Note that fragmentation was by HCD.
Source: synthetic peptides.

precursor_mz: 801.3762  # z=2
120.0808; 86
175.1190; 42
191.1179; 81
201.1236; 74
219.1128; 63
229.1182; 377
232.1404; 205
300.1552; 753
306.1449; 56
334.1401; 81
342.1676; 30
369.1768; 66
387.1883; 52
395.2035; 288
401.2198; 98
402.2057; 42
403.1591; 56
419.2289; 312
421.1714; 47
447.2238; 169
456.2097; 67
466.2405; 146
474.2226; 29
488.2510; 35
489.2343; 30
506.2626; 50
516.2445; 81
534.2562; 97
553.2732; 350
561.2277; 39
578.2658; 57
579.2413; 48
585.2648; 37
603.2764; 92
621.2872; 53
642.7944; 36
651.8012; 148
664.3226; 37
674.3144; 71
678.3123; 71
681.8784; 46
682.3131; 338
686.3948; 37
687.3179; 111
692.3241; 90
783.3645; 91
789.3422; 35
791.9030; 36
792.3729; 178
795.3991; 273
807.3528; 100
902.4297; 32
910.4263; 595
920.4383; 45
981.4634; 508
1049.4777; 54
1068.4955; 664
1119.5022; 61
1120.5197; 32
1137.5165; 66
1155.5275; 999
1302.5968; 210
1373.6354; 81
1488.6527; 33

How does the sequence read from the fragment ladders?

Neutral precursor mass: 1600.738 Da, from m/z 801.3762 at charge 2+.

y ladder, starting at 19.018 for water plus a proton, read from the C-terminus:
y1 175.1190: +156.1012 = R
y2 232.1404: +57.0214 = G
y3 395.2035: +163.0631 = Y
y4 466.2405: +71.0370 = A
y5 553.2732: +87.0327 = S
y6 682.3131: +129.0399 = E
y7 795.3991: +113.0860 = L/I
y8 910.4263: +115.0272 = D
y9 981.4634: +71.0371 = A
y10 1068.4955: +87.0321 = S
y11 1155.5275: +87.0320 = S
y12 1302.5968: +147.0693 = F
y13 1373.6354: +71.0386 = A
y14 1488.6527: +115.0173 = D
Interval from the last y ion to the full peptide (MH+): 113.09 = L/I

Reading from the N-terminal end, the b series starts at a proton (1.007):
b2 229.1182: +228.1109 = possibly D + L/I, or E + V, or M + P
b3 300.1552: +71.0370 = A
b4 447.2238: +147.0686 = F
b5 534.2562: +87.0324 = S
b6 621.2872: +87.0310 = S
b7 692.3241: +71.0369 = A
b8 807.3528: +115.0287 = D
b9 920.4383: +113.0855 = L/I
b10 1049.4777: +129.0394 = E

With a calculated mass of 1600.737 Da, LDAFSSADLESAYGR is the matched peptide. The mass differences alone cannot distinguish L from I.

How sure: 99%
Interpreted peaks: 120.0808 immonium F | 175.1190 y1 | 191.1179 int(AF-CO) | 201.1236 a2 | 219.1128 int(AF) | 229.1182 b2 | 232.1404 y2 | 300.1552 b3 | 306.1449 int(AFS) | 334.1401 int(DAF) | 387.1883 int(SADL) | 395.2035 y3 | 419.2289 a4 | 421.1714 int(DAFS) | 447.2238 b4 | 466.2405 y4 | 506.2626 a5 | 516.2445 b5-H2O | 534.2562 b5 | 553.2732 y5 | 578.2658 y11^2 | 603.2764 b6-H2O | 621.2872 b6 | 642.7944 y12-H2O^2 | 651.8012 y12^2 | 674.3144 b7-H2O | 678.3123 y13-H2O^2 | 682.3131 y6 | 687.3179 y13^2 | 692.3241 b7 | 789.3422 b8-H2O | 792.3729 p-H2O^2 | 795.3991 y7 | 807.3528 b8 | 902.4297 b9-H2O | 910.4263 y8 | 920.4383 b9 | 981.4634 y9 | 1049.4777 b10 | 1068.4955 y10 | 1137.5165 y11-H2O | 1155.5275 y11 | 1302.5968 y12 | 1373.6354 y13 | 1488.6527 y14